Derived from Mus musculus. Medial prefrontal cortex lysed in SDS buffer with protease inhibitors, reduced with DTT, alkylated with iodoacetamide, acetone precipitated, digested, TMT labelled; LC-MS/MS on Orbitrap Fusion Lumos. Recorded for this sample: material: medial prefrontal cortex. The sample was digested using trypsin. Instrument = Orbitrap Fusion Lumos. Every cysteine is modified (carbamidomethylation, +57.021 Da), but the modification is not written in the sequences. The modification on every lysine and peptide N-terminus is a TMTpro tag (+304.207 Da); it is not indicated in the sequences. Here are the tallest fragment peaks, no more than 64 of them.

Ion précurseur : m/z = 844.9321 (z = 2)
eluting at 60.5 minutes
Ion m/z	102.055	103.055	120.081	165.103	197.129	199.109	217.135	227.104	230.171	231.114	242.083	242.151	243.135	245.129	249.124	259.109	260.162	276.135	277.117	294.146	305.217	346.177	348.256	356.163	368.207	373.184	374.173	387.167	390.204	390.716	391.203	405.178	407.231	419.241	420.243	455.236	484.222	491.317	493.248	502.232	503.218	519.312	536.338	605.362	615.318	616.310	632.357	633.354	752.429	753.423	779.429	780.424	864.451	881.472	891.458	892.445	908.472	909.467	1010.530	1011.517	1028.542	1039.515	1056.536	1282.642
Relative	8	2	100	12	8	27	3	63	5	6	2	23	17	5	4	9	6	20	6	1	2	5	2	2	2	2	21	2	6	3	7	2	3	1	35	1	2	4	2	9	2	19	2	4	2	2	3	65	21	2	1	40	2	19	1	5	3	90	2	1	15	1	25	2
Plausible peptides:
  DVNFEFPEFQL	99%
Modifications: only the fixed ones
Formula: C74[13C]7H114N14[15N]2O23
Monoisotopic mass: 1687.8418 Da
Intensity explained: 89%
Backbone bonds with an ion: 8 of 10
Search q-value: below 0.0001
Source protein: Small ribosomal subunit protein eS7 (Rps7, P62082)
Residues: 184-194
Observed mass: 1687.850 Da
Residues whose order the peaks leave open: P7-E8, Q10-L11
Peaks accounted for:
m/z 260.162: y2
m/z 407.231: y3
m/z 420.243: b1
m/z 519.312: b2
m/z 633.354: b3
m/z 780.424: b4
m/z 909.467: b5
m/z 1056.536: b6
m/z 1282.642: b8
m/z 242.151: y2-H2O
m/z 243.135: y2-NH3
m/z 390.204: y3-NH3
m/z 615.318: y5-H2O
m/z 891.458: b5-H2O
m/z 892.445: b5-NH3
m/z 1039.515: b6-NH3
m/z 491.317: a2
m/z 605.362: a3
m/z 752.429: a4
m/z 881.472: a5
m/z 1028.542: a6
m/z 199.109: internal-PE-CO
m/z 217.135: internal-FP-CO
m/z 227.104: internal-PE
m/z 245.129: internal-FP
m/z 249.124: internal-FE-CO
m/z 259.109: internal-FE-H2O
m/z 276.135: internal-FQ
m/z 277.117: internal-FE
m/z 356.163: internal-EFP-H2O
m/z 374.173: internal-EFP
m/z 387.167: internal-EFQ-H2O
m/z 405.178: internal-EFQ
m/z 502.232: internal-PEFQ
m/z 503.218: internal-EFPE
m/z 102.055: imm E
m/z 120.081: imm F
m/z 305.217: tag ion